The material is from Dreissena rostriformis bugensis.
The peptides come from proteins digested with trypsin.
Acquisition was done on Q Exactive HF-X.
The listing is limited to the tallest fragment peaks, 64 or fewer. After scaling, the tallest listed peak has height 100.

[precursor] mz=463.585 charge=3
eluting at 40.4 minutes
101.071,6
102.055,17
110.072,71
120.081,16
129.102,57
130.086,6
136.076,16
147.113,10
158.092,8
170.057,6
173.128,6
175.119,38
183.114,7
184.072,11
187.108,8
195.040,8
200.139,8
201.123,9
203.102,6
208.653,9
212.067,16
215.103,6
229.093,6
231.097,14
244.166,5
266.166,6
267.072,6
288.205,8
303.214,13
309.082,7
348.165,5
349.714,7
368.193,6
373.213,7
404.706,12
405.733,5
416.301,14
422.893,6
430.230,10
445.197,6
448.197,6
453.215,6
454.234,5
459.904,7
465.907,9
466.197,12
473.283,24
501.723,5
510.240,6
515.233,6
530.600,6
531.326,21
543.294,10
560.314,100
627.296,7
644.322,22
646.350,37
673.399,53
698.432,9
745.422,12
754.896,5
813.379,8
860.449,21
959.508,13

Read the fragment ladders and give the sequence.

At charge 3+, a precursor m/z of 463.585 gives a neutral mass of 1387.733 Da.

In the y series, reading runs from the C-terminus and begins at water plus a proton (19.018):
y1 175.119: +156.101 = R
y2 303.214: +128.095 = K
y3 416.301: +113.087 = L/I
y4 531.326: +115.025 = D
y5 646.350: +115.024 = D
y6 745.422: +99.072 = V
y7 860.449: +115.027 = D
y8 959.508: +99.059 = V
Difference between MH+ and the last y ion: 429.23 = residues left unassigned

b series, read from the N-terminus, starting from a proton (1.007):
b2 200.139: +199.132 = perhaps A + K (order unknown)
b4 430.230: +230.091 = perhaps E + T, or M + V (order unknown)
b6 644.322: +214.092 = perhaps D + V (order unknown)

Putting the steps together: [199.132 Da][230.091 Da]VDVDDLKR. This is not a full sequence. L is written for L/I.

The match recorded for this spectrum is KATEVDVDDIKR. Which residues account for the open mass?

Gap 199.132 -> KA (199.132)
Gap 230.091 -> TE (230.090)
The whole peptide comes to 1387.731 Da, against 1387.733 measured.

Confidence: very strong, 99%
Assignments:
- E immonium, 102.055
- y1-NH3+, 158.092
- y1+, 175.119
- b2-NH3+, 183.114
- b2+, 200.139
- y3++, 208.653
- y4++, 266.166
- y2+, 303.214
- y6++, 373.213
- y3+, 416.301
- b4+, 430.230
- y4+, 531.326
- b6-NH3+, 627.296
- b6+, 644.322
- y5+, 646.350
- y6+, 745.422
- y7+, 860.449
- y8+, 959.508